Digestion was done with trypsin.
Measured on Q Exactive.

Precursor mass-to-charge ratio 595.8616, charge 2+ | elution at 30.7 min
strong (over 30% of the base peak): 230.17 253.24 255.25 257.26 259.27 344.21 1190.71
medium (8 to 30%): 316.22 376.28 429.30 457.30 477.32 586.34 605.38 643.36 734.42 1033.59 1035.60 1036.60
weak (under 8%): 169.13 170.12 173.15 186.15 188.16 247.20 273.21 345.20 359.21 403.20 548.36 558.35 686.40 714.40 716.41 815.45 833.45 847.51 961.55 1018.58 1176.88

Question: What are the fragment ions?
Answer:
mz,ion
376.28,y1 +K[TMT6plex]
477.32,y2 +T
548.36,y3 +A
605.38,y4 +G
734.42,y5 +E
847.51,y6 +I
344.21,b1 +[TMT6plex]-N
457.30,b2 +I
586.34,b3 +E
643.36,b4 +G
714.40,b5 +A
815.45,b6 +T
716.41,y5-18
316.22,a1
429.30,a2
558.35,a3
686.40,a5
1190.71,precursor
230.17,cleaved tag

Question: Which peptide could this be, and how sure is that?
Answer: [TMT6plex]-NIEGATK[TMT6plex] - confident

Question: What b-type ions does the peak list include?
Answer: b1, b2, b3, b4, b5 and b6.